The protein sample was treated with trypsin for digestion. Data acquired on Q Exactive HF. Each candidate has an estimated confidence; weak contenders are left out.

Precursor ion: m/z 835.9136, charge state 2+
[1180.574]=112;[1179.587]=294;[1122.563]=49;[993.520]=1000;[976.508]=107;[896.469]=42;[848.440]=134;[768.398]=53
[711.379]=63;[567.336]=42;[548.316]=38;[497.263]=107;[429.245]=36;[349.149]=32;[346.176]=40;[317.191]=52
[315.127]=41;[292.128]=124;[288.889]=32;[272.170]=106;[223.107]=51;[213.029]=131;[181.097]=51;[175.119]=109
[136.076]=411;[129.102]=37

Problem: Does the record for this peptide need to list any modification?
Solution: Negative.

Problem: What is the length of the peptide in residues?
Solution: 16 amino acid residues.

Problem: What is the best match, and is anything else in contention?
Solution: ISYQGEPGANSHLAAR
Reliability: 0.99

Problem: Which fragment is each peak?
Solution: 136.076 (immonium Y), 175.119 (y1+), 292.128 (internal-YQ), 315.127 (internal-QGE), 317.191 (y3+), 346.176 (b3-H2O+), 349.149 (internal-YQG), 497.263 (y10++), 567.336 (y5+), 896.469 (y9+), 993.520 (y10+), 1122.563 (y11+), 1179.587 (y12+)

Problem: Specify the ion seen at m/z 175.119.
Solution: You are looking at y1+ at m/z 175.119, which corresponds to the last residue (R), charge 1+.

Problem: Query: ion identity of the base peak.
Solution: The identity of the m/z 993.520 peak is y10+: the last 10 residues (PGANSHLAAR), charge 1+.

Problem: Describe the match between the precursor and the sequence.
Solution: With a calculated m/z of 835.9159, the error comes to -2.7 ppm.